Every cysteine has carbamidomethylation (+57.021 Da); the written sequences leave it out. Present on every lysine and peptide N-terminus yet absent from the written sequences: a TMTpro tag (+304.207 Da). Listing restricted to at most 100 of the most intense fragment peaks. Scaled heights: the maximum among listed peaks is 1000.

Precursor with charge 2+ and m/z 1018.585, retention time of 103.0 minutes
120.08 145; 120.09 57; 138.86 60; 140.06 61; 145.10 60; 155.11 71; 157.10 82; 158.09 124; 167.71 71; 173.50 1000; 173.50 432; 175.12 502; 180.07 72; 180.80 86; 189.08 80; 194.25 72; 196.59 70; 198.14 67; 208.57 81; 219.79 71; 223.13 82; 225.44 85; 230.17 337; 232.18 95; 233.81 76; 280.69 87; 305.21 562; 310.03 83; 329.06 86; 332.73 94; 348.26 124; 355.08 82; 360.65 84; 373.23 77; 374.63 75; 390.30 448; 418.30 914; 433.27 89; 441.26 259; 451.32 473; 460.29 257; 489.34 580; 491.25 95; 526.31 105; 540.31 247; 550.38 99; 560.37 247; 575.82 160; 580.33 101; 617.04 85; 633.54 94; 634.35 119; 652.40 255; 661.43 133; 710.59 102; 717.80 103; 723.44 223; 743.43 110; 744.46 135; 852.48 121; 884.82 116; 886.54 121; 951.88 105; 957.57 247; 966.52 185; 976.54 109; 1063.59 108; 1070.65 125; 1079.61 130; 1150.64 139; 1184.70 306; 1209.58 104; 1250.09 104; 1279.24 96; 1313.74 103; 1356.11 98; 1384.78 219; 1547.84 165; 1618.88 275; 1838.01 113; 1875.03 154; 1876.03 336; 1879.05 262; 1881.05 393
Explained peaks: 175.12 [y1 +R], 460.29 [y4 +TAL], 886.54 [y8], 957.57 [y9 +A], 1070.65 [y10 +I], 1184.70 [y11 +N], 1313.74 [y12 +E], 1384.78 [y13 +A], 1547.84 [y14 +Y], 1618.88 [y15 +A], 418.30 [b1 +L], 489.34 [b2 +A], 652.40 [b3 +Y], 723.44 [b4 +A], 852.48 [b5 +E], 966.52 [b6 +N], 1079.61 [b7 +I], 1150.64 [b8 +A], 158.09 [y1-NH3], 390.30 [a1], 305.21 [tag ion]
First choice: LAYAENIALLAETALR 0.99
Modifications: only the fixed ones; Monoisotopic mass: 2035.1638 Da; Explained intensity: 40%; Species: Rattus norvegicus; Measured neutral mass: 2035.155 Da

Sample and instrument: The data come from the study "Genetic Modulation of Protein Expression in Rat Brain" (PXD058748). The sample under study is from Rattus norvegicus. Recorded for this sample: material: whole brain. The proteins had been digested by trypsin. These are HCD spectra acquired on Orbitrap Fusion.